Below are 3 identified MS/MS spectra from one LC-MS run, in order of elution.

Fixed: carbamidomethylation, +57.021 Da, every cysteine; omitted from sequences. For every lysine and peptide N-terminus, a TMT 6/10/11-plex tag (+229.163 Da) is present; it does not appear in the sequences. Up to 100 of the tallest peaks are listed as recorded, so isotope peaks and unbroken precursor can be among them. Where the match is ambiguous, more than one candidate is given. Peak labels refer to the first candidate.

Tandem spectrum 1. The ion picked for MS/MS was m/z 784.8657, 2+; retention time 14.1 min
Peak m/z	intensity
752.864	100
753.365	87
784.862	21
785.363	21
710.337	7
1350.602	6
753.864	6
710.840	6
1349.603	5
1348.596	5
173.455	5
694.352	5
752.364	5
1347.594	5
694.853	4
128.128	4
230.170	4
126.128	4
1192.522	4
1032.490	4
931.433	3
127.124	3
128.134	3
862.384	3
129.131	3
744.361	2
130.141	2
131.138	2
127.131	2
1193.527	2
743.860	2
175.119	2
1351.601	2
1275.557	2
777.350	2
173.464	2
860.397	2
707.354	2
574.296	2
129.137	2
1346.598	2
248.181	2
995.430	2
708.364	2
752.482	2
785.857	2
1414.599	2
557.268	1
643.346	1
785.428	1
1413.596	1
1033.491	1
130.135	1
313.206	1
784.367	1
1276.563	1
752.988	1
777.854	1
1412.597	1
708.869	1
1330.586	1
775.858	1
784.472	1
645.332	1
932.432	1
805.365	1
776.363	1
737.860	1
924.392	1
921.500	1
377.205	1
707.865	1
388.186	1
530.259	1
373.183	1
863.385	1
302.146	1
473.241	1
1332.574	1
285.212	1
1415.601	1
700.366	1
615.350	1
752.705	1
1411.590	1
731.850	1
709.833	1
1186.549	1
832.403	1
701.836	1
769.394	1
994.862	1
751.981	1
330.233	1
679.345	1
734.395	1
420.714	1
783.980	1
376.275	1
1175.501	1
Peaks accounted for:
175.12,y1 +R
574.30,y6
645.33,y7 +A
805.37,y8 +C
862.38,y9 +G
1032.49,y11 +GL
1192.52,y12 +C
377.21,b1 +M[+15.9949]
924.39,b6
995.43,b7 +A
302.15,y3-NH3
373.18,y4-NH3
557.27,y6-NH3
1175.50,y12-NH3
473.24,b2-CH4SO
530.26,b3-CH4SO
643.35,b4-CH4SO
700.37,b5-CH4SO
860.40,b6-CH4SO
931.43,b7-CH4SO
1186.55,b10-CH4SO
752.86,parent-CH4SO²⁺
775.86,parent-H2O²⁺
784.86,parent²⁺
230.17,whole tag
126.13,reporter ion
127.12,reporter ion
127.13,reporter ion
128.13,reporter ion
128.13,reporter ion
129.13,reporter ion
129.14,reporter ion
130.14,reporter ion
130.14,reporter ion
131.14,reporter ion
753.37,parent-CH4SO²⁺ iso1
753.86,parent-CH4SO²⁺ iso2
776.36,parent-H2O²⁺ iso1
785.36,parent²⁺ iso1
863.39,y9 iso1
932.43,b7-CH4SO iso1
1033.49,y11 iso1
1193.53,y12 iso1
Peptide: M[+15.9949]CGLGCAPSAGSR
P(correct): 90%
PTMs: oxidation on M1

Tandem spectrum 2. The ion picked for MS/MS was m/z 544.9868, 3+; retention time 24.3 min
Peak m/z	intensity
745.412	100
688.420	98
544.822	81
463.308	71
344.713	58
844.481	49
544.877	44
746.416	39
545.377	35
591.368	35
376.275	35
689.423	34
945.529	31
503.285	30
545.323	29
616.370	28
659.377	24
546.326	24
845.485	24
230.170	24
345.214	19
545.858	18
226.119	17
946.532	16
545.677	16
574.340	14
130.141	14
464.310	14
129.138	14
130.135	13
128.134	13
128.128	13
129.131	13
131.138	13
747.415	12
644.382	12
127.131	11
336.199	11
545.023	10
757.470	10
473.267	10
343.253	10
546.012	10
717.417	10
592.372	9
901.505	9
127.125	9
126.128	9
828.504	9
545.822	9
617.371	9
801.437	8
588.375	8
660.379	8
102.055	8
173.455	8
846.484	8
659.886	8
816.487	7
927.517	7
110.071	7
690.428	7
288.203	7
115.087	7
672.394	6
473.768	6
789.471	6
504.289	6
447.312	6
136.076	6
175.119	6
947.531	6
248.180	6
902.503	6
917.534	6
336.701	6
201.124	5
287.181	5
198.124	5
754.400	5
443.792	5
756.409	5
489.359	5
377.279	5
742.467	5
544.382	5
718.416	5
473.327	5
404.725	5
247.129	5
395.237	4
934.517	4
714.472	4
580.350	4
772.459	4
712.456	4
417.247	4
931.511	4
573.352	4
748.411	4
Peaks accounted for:
376.28,y1 +K
463.31,y2 +S
591.37,y3 +Q
688.42,y4 +P
344.71,y4²⁺
789.47,y5 +T
395.24,y5²⁺
343.25,b1 +L
503.29,b2 +C
616.37,b3 +I
745.41,b4 +E
844.48,b5 +V
945.53,b6 +T
573.35,y3-H2O
574.34,y3-NH3
287.18,y3-H2O²⁺
336.20,y4-NH3²⁺
927.52,b6-H2O
588.38,a3
717.42,a4
816.49,a5
917.53,a6
198.12,int. PQ-CO
201.12,int. VT
226.12,int. PQ
102.06,immonium E
230.17,whole tag
126.13,reporter ion
127.13,reporter ion
127.13,reporter ion
128.13,reporter ion
128.13,reporter ion
129.13,reporter ion
129.14,reporter ion
130.14,reporter ion
130.14,reporter ion
131.14,reporter ion
336.70,y4-NH3²⁺ iso1
345.21,y4²⁺ iso1
377.28,y1 iso1
464.31,y2 iso1
504.29,b2 iso1
592.37,y3 iso1
617.37,b3 iso1
689.42,y4 iso1
690.43,y4 iso2
718.42,a4 iso1
746.42,b4 iso1
747.42,b4 iso2
845.49,b5 iso1
846.48,b5 iso2
946.53,b6 iso1
947.53,b6 iso2
Peptide: LCIEVTPQSK
P(correct): 99%
PTMs: only the fixed ones

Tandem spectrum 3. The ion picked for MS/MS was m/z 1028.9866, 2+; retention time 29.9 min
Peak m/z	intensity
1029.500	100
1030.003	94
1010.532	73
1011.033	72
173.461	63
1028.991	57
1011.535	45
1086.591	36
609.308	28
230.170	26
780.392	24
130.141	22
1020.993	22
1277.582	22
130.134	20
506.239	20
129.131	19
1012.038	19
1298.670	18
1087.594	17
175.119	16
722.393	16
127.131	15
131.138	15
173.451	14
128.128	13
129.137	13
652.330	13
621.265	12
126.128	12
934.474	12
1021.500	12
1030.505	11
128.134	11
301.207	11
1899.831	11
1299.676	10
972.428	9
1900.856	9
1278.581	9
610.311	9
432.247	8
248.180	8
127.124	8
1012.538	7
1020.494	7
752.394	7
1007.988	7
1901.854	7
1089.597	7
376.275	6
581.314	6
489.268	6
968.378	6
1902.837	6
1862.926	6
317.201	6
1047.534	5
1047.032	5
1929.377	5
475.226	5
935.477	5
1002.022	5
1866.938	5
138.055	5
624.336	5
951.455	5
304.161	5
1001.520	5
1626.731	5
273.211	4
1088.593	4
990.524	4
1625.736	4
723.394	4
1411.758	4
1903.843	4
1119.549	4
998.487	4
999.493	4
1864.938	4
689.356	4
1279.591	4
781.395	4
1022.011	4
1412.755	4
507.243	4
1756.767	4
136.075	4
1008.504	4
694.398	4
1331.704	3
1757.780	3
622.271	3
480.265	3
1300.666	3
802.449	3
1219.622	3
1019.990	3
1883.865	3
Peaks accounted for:
175.12,y1 +R
304.16,y2 +E
506.24,y4 +AM
621.27,y5 +D
968.38,y8 +TMD
1277.58,y11 +PLV
1625.74,y14 +GYQ
1756.77,y15 +M
301.21,b1 +A
432.25,b2 +M
489.27,b3 +G
652.33,b4 +Y
780.39,b5 +Q
990.52,b7 +PL
1089.60,b8 +V
273.21,a1
624.34,a4
752.39,a5
1019.99,parent-H2O²⁺
1028.99,parent²⁺
136.08,immonium Y
230.17,whole tag
126.13,reporter ion
127.12,reporter ion
127.13,reporter ion
128.13,reporter ion
128.13,reporter ion
129.13,reporter ion
129.14,reporter ion
130.13,reporter ion
130.14,reporter ion
131.14,reporter ion
507.24,y4 iso1
622.27,y5 iso1
781.40,b5 iso1
1020.49,parent-H2O²⁺ iso1
1029.50,parent²⁺ iso1
1030.00,parent²⁺ iso2
1030.51,parent²⁺ iso3
1278.58,y11 iso1
1279.59,y11 iso2
1626.73,y14 iso1
1757.78,y15 iso1
Peptide: AMGYQPLVTMDDAMER
P(correct): 99%
PTMs: only the fixed ones

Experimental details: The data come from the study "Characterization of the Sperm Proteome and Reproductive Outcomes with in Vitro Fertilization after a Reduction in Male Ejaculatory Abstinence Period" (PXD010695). The sample was prepared from Homo sapiens. Sample conditions: material: sperm from semen; clinical group: normal. The peptides come from proteins digested with trypsin. How were the spectra acquired? On Orbitrap Fusion, using HCD.